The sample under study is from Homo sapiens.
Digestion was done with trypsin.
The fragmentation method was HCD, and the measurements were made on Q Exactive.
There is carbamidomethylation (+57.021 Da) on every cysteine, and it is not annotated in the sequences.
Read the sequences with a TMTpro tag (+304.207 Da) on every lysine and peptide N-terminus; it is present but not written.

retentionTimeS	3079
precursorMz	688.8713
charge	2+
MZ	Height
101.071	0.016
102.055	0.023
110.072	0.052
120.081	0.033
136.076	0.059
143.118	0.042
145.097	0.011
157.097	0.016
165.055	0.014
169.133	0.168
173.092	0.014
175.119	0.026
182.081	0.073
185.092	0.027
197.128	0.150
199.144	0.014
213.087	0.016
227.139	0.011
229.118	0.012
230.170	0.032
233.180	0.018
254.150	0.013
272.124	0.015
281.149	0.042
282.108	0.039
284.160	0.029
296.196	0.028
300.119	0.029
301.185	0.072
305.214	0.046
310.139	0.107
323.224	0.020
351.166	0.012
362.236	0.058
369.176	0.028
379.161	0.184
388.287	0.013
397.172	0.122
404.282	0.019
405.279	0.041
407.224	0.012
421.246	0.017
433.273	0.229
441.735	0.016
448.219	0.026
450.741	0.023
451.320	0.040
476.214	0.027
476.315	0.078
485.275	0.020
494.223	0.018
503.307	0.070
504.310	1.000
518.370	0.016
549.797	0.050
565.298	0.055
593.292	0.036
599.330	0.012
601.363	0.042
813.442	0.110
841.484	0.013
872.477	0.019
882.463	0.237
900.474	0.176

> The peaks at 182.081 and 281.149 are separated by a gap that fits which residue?
Gap of 99.068 observed, consistent with residue mass 99.068 for valine (V).

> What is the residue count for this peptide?
A total of 11 residues.

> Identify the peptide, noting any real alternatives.
GAAPPDSPVVY
ID confidence: 99%
Other contenders: none

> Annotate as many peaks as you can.
Imm-Y (136.076) | internal SP-CO (157.097) | internal PV-CO (169.133) | y1+ (182.081) | internal SP (185.092) | internal PV (197.128) | internal VV (199.144) | internal PD (213.087) | y2+ (281.149) | internal PDS-H2O (282.108) | internal SPV (284.160) | internal PVV (296.196) | internal PDS (300.119) | tag ion (305.214) | internal PPD (310.139) | b1+ (362.236) | internal PPDS (397.172) | a2+ (405.279) | b2+ (433.273) | a3+ (476.315) | internal PPDSP (494.223) | b3+ (504.310) | internal PPDSPV (593.292) | b4+ (601.363) | b6+ (813.442) | a7+ (872.477) | b7-H2O+ (882.463) | b7+ (900.474)

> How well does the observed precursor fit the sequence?
From the calculated m/z, 688.8727, an error of -2.0 ppm follows.

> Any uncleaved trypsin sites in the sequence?
No missed cleavages.

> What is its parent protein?
LIM and cysteine-rich domains protein 1 (LMCD1, Q9NZU5), residues 248 to 258.